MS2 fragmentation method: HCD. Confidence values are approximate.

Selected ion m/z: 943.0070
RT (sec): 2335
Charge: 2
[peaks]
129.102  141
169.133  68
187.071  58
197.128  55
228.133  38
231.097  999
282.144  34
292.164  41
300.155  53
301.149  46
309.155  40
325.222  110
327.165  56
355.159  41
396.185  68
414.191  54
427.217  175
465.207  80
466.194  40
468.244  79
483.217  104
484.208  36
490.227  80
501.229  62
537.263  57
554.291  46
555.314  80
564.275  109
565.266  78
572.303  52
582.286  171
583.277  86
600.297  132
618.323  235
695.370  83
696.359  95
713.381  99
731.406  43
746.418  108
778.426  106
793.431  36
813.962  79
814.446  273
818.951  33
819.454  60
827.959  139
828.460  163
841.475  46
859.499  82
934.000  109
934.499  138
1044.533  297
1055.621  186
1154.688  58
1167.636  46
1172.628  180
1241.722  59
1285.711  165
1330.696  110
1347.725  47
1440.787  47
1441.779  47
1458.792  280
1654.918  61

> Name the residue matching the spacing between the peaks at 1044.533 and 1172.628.
The match is lysine (K): gap 128.095, residue mass 128.095.

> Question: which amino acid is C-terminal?
Aspartate (D)

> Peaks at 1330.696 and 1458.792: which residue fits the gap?
Between the peaks lies a gap of 128.096, matching lysine (K), for which the residue mass is 128.095.

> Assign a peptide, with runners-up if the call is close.
EGLNSVIKPTQYKPVPD
Chance of being right: 0.99

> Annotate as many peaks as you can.
PV-CO internal at 169.133, b(2) at 187.071, PV internal at 197.128, LN internal at 228.133, y(2) at 231.097, b(3)-H2O at 282.144, YK internal at 292.164, b(3) at 300.155, NSV internal at 301.149, PTQ-H2O internal at 309.155, KPV internal at 325.222, PTQ internal at 327.165, b(4)-H2O at 396.185, y(4) at 427.217, b(5)-H2O at 483.217, PTQY internal at 490.227, b(5) at 501.229, y(5) at 555.314, a(6) at 572.303, b(6)-H2O at 582.286, b(6) at 600.297, PTQYK internal at 618.323, b(7)-H2O at 695.370, b(7)-NH3 at 696.359, b(7) at 713.381, b(14)++ at 778.426, y(14)++ at 793.431, b(15)-H2O++ at 818.951, b(15)-NH3++ at 819.454, b(15)++ at 827.959, b(15)++ isotope at 828.460, b(8) at 841.475, parent-H2O++ at 934.000, parent-NH3++ at 934.499, y(9) at 1044.533, b(11) at 1167.636, y(10) at 1172.628, y(11) at 1285.711, b(12) at 1330.696, b(13)-H2O at 1440.787, b(13)-H2O isotope at 1441.779, b(13) at 1458.792, b(15) at 1654.918

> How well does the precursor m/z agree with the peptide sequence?
Calculation gives m/z 943.0069, hence an error of +0.1 ppm.

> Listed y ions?
y2, y4, y5, y9, y10, y11 and y14.